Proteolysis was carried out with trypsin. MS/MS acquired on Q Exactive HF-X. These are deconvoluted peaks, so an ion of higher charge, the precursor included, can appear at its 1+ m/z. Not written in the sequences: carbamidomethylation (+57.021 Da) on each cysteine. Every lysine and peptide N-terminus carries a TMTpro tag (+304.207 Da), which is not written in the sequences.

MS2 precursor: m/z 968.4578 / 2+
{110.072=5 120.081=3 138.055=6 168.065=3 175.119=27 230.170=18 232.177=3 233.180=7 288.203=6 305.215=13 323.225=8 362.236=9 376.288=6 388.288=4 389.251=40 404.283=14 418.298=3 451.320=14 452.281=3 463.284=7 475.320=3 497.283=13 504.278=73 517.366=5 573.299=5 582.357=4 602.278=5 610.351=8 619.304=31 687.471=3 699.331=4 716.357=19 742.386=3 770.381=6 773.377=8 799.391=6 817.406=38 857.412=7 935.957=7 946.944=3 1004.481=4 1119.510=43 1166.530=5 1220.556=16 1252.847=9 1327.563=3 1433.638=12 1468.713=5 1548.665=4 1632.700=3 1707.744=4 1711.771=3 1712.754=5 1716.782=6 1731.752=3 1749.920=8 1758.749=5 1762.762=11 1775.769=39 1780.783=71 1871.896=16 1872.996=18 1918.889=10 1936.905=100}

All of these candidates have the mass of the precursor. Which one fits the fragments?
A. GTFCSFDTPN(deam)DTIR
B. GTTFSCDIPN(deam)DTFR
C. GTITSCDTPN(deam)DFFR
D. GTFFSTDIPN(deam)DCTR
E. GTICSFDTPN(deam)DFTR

Pick A, GTFCSFDTPN(deam)DTIR. How many b and y ions match? 16 for A, 3 for B, 3 for C, 4 for D and 3 for E.

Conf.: 0.99
Marked peaks: 120.081 is immonium F, 175.119 is y(1), 288.203 is y(2), 305.215 is tag ion, 362.236 is b(1), 389.251 is y(3), 463.284 is b(2), 504.278 is y(4), 582.357 is a(3), 602.278 is y(5)-17, 610.351 is b(3), 619.304 is y(5), 699.331 is y(6)-17, 716.357 is y(6), 742.386 is a(4), 770.381 is b(4), 799.391 is y(7)-18, 817.406 is y(7), 857.412 is b(5), 1004.481 is b(6), 1119.510 is b(7), 1166.530 is y(10), 1220.556 is b(8)